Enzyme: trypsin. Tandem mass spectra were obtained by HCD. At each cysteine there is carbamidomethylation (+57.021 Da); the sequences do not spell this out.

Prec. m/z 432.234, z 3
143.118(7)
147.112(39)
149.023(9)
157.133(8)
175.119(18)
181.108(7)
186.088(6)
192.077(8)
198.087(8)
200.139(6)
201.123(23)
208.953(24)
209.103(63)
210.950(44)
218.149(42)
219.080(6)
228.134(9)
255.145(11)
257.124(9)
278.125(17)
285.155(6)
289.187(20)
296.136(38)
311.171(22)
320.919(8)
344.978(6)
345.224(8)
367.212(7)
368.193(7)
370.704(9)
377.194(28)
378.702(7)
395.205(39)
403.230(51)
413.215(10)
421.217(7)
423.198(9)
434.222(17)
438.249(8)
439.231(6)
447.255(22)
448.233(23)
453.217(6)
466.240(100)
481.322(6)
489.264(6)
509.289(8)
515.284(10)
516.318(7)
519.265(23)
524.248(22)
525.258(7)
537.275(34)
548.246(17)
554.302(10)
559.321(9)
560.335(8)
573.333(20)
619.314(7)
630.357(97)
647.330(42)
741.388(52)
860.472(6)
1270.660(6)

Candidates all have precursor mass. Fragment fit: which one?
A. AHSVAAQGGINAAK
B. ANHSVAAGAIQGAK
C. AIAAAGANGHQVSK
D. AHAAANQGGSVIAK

Select A (AHSVAAQGGINAAK).

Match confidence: very high, 99%
Fragment matches:
* 147.112 = y1
* 218.149 = y2
* 289.187 = y3
* 403.230 = y4
* 516.318 = y5
* 573.333 = y6
* 630.357 = y7
* 209.103 = b2
* 296.136 = b3
* 395.205 = b4
* 466.240 = b5
* 537.275 = b6
* 200.139 = y2-H2O
* 201.123 = y2-NH3
* 741.388 = y8-NH3
* 278.125 = b3-H2O
* 377.194 = b4-H2O
* 448.233 = b5-H2O
* 519.265 = b6-H2O
* 647.330 = b7-H2O
* 181.108 = a2
* 438.249 = a5
* 186.088 = internal-QG
* 228.134 = internal-IN
* 257.124 = internal-AQG
* 285.155 = internal-GIN